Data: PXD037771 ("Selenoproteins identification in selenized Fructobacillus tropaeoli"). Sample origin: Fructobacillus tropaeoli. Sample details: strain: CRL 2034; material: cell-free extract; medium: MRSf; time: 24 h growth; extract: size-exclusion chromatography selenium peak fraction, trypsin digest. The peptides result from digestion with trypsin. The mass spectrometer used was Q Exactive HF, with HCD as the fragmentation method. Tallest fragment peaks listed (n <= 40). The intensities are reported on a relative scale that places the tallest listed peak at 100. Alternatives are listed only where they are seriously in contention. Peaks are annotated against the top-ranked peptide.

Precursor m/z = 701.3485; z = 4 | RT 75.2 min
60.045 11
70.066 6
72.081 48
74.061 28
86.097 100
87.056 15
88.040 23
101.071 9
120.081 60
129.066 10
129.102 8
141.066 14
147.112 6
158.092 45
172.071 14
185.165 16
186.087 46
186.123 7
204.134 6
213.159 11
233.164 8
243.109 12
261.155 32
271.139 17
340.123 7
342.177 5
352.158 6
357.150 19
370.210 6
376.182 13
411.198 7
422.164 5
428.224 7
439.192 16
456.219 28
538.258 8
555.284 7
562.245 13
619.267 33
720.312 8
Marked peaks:
  147.11 y1
  74.06 y1^2+
  204.13 y2
  261.16 y3
  376.18 y4
  562.25 y6
  619.27 y7
  720.31 y8
  186.09 b2
  243.11 b3
  357.15 b4
  456.22 b5
  555.28 b6
  129.10 y1-18
  186.12 y2-18
  340.12 b4-17
  439.19 b5-17
  538.26 b6-17
  87.06 a1
  158.09 a2
  428.22 a5
  129.07 internal AG
  172.07 internal GN
  185.17 internal VL-28
  213.16 internal VL
  271.14 internal GNV
  342.18 internal AGNV
  370.21 internal GNVV
  60.05 imm S
  72.08 imm V
  86.10 imm L/I
  88.04 imm D
  101.07 imm Q
  120.08 imm F
Plausible peptides: {"NAGNVVLFFDEIHQILGAGSTGGEDGGK": "90%"}
Formula: C122H188N34O42; Precursor error: +1.0 ppm; Explained intensity: 94%; Cleavages seen: 12 of 27; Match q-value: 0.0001; Protein's organism: Fructobacillus tropaeoli; Measured neutral mass: 2801.365 Da; Order taken from the database: N1-A2, L7-S20, G23-E24